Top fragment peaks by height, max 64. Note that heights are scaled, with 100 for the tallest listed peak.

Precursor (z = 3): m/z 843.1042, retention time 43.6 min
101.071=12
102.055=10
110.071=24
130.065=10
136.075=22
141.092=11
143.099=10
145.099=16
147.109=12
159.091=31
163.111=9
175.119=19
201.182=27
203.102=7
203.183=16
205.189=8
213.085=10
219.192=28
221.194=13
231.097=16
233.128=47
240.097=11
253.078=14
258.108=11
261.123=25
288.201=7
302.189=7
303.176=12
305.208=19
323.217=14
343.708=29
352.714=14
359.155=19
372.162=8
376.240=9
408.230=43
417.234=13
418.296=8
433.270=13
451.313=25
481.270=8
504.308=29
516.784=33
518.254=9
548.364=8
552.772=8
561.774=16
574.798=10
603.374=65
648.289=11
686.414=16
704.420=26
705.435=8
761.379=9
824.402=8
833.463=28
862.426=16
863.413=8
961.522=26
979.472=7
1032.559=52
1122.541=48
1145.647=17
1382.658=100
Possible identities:
* [iTRAQ8plex]-GAAVTEQAIPYPYTLSEEQR, near certain
PTMs: an iTRAQ 8-plex tag on the N-terminus
Precursor error: -0.0 ppm
Backbone bonds with an ion: 14 of 19
Measured neutral mass: 2526.291 Da
Fragment ions:
101.071=12 imm. Q
102.055=10 imm. E
110.071=24 n/a
130.065=10 n/a
136.075=22 imm. Y
141.092=11 n/a
143.099=10 n/a
145.099=16 n/a
147.109=12 n/a
159.091=31 n/a
163.111=9 n/a
175.119=19 y1
201.182=27 n/a
203.102=7 internal TE-CO
203.183=16 n/a
205.189=8 n/a
213.085=10 internal TE-H2O
219.192=28 n/a
221.194=13 n/a
231.097=16 internal TE
233.128=47 internal PY-CO
240.097=11 internal EQ-H2O
253.078=14 n/a
258.108=11 internal EQ
261.123=25 internal PY
288.201=7 n/a
302.189=7 n/a
303.176=12 y2
305.208=19 n/a
323.217=14 n/a
343.708=29 n/a
352.714=14 n/a
359.155=19 internal TEQ
372.162=8 n/a
376.240=9 n/a
408.230=43 n/a
417.234=13 n/a
418.296=8 n/a
433.270=13 b2
451.313=25 n/a
481.270=8 n/a
504.308=29 b3
516.784=33 n/a
518.254=9 n/a
548.364=8 n/a
552.772=8 y9-H2O^2
561.774=16 y9^2
574.798=10 n/a
603.374=65 b4
648.289=11 y5
686.414=16 b5-H2O
704.420=26 b5
705.435=8 n/a
761.379=9 y6
824.402=8 n/a
833.463=28 b6
862.426=16 y7
863.413=8 n/a
961.522=26 b7
979.472=7 n/a
1032.559=52 b8
1122.541=48 y9
1145.647=17 b9
1382.658=100 y11

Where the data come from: The sample analysed here came from Penaeus vannamei. Recorded for this sample: material: hepatopancreas; treatment: white spot syndrome virus infection; time: 12 h post infection. For digestion, trypsin was used. Instrument | Q Exactive HF.